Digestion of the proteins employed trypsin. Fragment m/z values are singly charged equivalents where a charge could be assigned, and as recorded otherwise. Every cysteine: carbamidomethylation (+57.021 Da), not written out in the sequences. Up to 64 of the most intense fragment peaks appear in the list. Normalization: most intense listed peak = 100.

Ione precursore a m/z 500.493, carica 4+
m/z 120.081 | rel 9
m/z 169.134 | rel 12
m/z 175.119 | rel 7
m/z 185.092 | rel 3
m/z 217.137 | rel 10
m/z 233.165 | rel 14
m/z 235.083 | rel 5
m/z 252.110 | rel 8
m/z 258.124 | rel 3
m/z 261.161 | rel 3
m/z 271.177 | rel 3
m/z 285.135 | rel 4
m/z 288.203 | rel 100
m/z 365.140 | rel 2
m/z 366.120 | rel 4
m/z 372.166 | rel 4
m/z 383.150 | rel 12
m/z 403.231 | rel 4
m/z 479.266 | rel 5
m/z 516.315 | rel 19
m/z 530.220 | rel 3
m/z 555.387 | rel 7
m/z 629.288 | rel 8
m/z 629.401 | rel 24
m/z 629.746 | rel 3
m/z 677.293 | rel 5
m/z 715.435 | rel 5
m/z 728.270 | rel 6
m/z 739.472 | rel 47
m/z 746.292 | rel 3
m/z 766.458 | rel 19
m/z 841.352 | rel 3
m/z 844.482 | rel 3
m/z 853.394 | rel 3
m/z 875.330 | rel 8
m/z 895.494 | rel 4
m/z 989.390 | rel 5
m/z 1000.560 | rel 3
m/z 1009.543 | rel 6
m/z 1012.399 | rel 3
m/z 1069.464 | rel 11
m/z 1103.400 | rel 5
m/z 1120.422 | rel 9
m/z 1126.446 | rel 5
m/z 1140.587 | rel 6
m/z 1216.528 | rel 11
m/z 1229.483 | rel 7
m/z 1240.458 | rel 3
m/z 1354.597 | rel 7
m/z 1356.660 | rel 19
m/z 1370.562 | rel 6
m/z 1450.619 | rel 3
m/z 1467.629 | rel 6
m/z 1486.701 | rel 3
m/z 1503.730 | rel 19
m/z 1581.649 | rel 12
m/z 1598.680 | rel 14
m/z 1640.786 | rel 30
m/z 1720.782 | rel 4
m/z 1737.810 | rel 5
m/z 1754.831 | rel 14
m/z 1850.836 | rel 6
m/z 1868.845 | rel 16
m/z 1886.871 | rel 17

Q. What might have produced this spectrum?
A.
  IMNHFSEMNEHIIDIR - 99%

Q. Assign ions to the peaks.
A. imm. F 120.081 | y1+ 175.119 | a2+ 217.137 | int NH 252.110 | y2-NH3+ 271.177 | int HF 285.135 | y2+ 288.203 | int HFS 372.166 | int MNH 383.150 | y3+ 403.231 | y4+ 516.315 | int MNHF 530.220 | y5+ 629.401 | y6+ 766.458 | y7+ 895.494 | y8+ 1009.543 | y9+ 1140.587 | y11+ 1356.660 | b11+ 1370.562 | y12-NH3+ 1486.701 | y12+ 1503.730 | y13+ 1640.786 | y14-NH3+ 1737.810 | y14+ 1754.831 | y15-NH3+ 1868.845

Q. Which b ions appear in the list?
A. b11.

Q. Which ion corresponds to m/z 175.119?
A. Peak m/z 175.119 -> y1+: the last residue (R), charge 1+.